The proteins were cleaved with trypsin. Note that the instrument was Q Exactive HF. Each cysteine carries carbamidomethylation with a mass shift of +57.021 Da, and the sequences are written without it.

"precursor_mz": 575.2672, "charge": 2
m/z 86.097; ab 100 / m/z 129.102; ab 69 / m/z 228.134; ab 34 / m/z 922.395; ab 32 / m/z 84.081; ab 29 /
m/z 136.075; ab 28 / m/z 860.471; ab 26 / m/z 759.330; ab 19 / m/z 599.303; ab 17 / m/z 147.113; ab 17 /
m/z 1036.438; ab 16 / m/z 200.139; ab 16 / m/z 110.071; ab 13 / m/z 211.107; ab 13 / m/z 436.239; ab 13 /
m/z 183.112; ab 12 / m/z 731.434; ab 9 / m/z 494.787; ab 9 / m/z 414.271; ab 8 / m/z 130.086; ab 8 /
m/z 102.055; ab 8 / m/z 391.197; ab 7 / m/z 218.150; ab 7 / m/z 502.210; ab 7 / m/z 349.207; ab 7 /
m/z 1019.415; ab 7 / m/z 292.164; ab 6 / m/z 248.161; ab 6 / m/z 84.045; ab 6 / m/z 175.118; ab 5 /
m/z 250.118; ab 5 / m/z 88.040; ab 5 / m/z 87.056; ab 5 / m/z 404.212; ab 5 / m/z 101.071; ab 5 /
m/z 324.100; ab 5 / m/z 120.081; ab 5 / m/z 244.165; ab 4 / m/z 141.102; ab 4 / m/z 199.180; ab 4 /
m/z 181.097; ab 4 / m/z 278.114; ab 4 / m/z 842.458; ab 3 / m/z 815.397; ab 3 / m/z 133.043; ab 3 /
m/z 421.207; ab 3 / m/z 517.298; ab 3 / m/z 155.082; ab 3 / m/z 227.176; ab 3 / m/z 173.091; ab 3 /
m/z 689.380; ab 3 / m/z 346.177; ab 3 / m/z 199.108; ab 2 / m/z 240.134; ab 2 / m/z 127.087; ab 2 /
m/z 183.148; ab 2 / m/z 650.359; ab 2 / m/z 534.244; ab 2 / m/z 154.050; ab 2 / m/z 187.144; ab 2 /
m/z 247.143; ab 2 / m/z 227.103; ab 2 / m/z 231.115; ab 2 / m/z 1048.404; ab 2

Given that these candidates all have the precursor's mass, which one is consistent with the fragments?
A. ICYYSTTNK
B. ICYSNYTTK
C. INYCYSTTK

C fits best. Matching b and y ions: 2 for A, 4 for B and 10 for C.

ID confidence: almost certain, 99%
Peak labels: 86.097 -> imm(L/I), 129.102 -> y1-H2O, 228.134 -> b2, 922.395 -> y7, 84.081 -> imm(K-NH3), 136.075 -> imm(Y), 759.330 -> y6, 599.303 -> y5, 147.113 -> y1, 1036.438 -> y8, 200.139 -> a2, 211.107 -> b2-NH3, 436.239 -> y4, 130.086 -> y1-NH3, 391.197 -> b3, 349.207 -> y3, 1019.415 -> y8-NH3, 248.161 -> y2, 250.118 -> NY-CO internal, 87.056 -> imm(N), 324.100 -> YC internal, 278.114 -> NY internal, 133.043 -> imm(C(cam))